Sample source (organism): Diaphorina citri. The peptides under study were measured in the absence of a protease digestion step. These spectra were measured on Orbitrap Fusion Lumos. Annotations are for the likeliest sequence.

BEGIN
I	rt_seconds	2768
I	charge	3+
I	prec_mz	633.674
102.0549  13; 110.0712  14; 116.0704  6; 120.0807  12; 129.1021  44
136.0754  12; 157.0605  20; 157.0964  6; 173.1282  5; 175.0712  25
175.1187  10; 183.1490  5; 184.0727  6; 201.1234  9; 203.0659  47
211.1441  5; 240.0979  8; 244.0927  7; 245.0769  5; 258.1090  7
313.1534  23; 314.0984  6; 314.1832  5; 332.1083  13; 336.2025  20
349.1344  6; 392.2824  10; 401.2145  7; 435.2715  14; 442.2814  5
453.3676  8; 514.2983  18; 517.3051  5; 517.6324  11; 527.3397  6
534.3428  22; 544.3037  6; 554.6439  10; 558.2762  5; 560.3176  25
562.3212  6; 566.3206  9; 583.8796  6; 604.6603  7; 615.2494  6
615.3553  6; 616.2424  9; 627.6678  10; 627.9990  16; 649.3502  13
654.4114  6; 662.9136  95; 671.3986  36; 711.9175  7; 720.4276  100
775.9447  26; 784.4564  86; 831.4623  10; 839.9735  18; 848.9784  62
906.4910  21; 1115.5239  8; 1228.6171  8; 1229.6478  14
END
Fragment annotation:
175.1187: y1 +R
435.2715: y3 +IF
534.3428: y4 +V
671.3986: y5 +H
336.2025: y5^2+
527.3397: y8^2+ +RLI
583.8796: y9^2+ +L
662.9136: y11^2+ +GT
720.4276: y12^2+ +D
784.4564: y13^2+ +Q
848.9784: y14^2+ +E
566.3206: y14^3+
906.4910: y15^2+ +D
604.6603: y15^3+
203.0659: b2 +SD
332.1083: b3 +E
1115.5239: b10
1228.6171: b11 +I
711.9175: y12-NH3^2+
775.9447: y13-NH3^2+
839.9735: y14-H2O^2+
314.0984: b3-H2O
175.0712: a2
627.6678: parent-H2O^3+
627.9990: parent-NH3^3+
240.0979: internal-EQ-H2O
244.0927: internal-QD
245.0769: internal-DE
258.1090: internal-EQ
102.0549: immonium E
110.0712: immonium H
120.0807: immonium F
Ranked matches:
1) SDEQDGTLRLIHVIFR	0.99
Modifications: none
Share of listed intensity explained: 69%
Bonds covered: 12 of 15
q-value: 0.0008
Observed mass: 1898.000 Da